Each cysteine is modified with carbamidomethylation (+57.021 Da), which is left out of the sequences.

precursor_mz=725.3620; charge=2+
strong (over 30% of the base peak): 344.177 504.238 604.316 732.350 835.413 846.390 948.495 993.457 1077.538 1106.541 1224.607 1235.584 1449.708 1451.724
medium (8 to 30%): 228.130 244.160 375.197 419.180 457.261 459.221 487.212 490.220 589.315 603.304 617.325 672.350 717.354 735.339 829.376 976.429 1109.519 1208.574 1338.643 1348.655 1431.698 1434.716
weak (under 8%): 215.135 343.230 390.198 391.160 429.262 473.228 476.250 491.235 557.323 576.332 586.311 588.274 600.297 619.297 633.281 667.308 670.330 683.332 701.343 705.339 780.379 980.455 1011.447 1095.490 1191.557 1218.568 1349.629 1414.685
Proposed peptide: TLELFNEIAEDR (confidence 99%)
Modified residues: none
Formula: C63H100N16O23
Theoretical neutral mass: 1448.7147 Da
Precursor mass error: -3.6 ppm
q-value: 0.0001
Protein match: Histidine kinase/HSP90-like ATPase domain-containing protein (PDIGIT_LOCUS8746, A0A9W4XS87)
Order not shown by the fragments: E10-R12
Ions assigned:
  993.46 y8
  846.39 y7
  1235.58 y10
  1106.54 y9
  1449.71 precursor
  344.18 b3
  504.24 internal ELFN
  732.35 y6
  490.22 y4
  603.30 y5
  457.26 b4
  375.20 internal LFN
  1348.66 y11
  829.38 y7-NH3
  419.18 y3
  976.43 y8-NH3
  391.16 internal FNE
  701.34 b6-NH3
  1218.57 y10-NH3
  586.31 b5-H2O
  215.14 b2
  390.20 internal ELF

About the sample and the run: The sample was sourced from Periconia digitata. Conditions of this sample: strain: Y3 (CNCM I-4278); material: mycelium. Peptides were generated by digestion with trypsin. Mass spectrometer used: timsTOF Pro.